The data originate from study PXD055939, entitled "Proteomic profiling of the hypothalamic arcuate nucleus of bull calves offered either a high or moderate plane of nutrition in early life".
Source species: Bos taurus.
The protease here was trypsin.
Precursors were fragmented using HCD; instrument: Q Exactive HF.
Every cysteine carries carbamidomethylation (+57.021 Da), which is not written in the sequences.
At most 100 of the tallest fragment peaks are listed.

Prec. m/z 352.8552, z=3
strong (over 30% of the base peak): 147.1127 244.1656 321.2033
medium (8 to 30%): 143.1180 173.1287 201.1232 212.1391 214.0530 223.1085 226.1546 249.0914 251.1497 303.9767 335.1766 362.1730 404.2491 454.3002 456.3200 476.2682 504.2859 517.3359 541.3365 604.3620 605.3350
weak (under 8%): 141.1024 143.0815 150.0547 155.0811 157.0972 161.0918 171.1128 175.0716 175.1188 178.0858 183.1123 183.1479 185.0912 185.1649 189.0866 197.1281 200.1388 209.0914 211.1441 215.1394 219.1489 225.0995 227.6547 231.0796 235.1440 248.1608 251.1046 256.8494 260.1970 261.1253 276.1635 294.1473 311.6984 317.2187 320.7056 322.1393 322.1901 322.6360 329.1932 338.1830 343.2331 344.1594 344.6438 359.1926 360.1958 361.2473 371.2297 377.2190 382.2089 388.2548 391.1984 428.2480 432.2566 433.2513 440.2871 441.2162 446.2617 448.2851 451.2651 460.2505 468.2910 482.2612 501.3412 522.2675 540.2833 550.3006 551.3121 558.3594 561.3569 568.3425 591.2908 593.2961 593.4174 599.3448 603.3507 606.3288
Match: LHSLCEAVK
ID confidence: highly likely
Mods: only the fixed ones
Molecular formula: C45H77N13O14S
Monoisotopic mass: 1055.5434 Da
Cleavages seen: 6 of 8
Observed mass: 1055.544 Da
Ions assigned:
147.11,y1
317.22,y3
446.26,y4
360.20,y6²⁺
251.15,b2
338.18,b3
451.27,b4
428.25,y4-H2O
433.25,b4-H2O